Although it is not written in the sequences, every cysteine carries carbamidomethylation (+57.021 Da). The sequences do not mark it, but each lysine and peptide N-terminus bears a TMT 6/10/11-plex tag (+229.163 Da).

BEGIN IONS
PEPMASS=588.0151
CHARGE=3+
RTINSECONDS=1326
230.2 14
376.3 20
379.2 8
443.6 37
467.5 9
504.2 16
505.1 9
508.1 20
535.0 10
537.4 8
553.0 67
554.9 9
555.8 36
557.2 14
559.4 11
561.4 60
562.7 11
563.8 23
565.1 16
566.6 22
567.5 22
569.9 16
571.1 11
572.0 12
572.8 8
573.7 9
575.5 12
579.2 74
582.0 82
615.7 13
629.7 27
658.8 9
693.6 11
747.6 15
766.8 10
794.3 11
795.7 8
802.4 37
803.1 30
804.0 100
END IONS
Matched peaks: precursor-H2O³⁺ = 582.0 | y_7²⁺ = 553.0 | b_4²⁺ = 443.6 | b_7²⁺ = 629.7 | y_1 = 376.3 | y_2 = 504.2 | y_4 = 747.6
Leading candidate: AKVEENEQK (prob. 99%)
Calculated mass: 1761.0241 Da; Error: -0.4 ppm; Intensity explained: 28%; Bonds covered: 5 of 8; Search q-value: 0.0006; Protein match: Protein diaphanous homolog 2 (Diaph2, O70566); Organism: Mus musculus; Order not shown by the fragments: A1-K2, V3-E4, N6-E7

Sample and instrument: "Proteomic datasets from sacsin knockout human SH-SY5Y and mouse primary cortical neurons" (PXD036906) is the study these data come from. Species: Mus musculus. The peptides result from digestion with trypsin. The experiment used CID for fragmentation. MS2 resolution: low (0.5 m/z tolerance).